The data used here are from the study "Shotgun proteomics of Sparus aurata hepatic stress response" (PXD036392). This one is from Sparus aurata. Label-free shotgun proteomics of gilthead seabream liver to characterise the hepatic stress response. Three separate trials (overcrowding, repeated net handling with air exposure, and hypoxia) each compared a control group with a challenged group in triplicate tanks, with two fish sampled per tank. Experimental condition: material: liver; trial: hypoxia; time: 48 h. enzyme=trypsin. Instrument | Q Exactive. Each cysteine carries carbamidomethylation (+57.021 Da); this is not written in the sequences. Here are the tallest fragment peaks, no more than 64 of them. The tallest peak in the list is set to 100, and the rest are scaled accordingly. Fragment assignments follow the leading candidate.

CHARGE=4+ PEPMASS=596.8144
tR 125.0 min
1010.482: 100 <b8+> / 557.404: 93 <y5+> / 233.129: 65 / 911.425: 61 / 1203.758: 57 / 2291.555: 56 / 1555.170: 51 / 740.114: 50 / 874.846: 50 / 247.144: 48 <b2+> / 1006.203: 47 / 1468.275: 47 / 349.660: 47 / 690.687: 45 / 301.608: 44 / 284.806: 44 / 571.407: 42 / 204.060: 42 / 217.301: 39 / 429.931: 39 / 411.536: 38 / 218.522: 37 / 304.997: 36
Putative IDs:
1. VFTHPQWNPYTINNDIALIK [0.60]
Observed mass: 2383.228 Da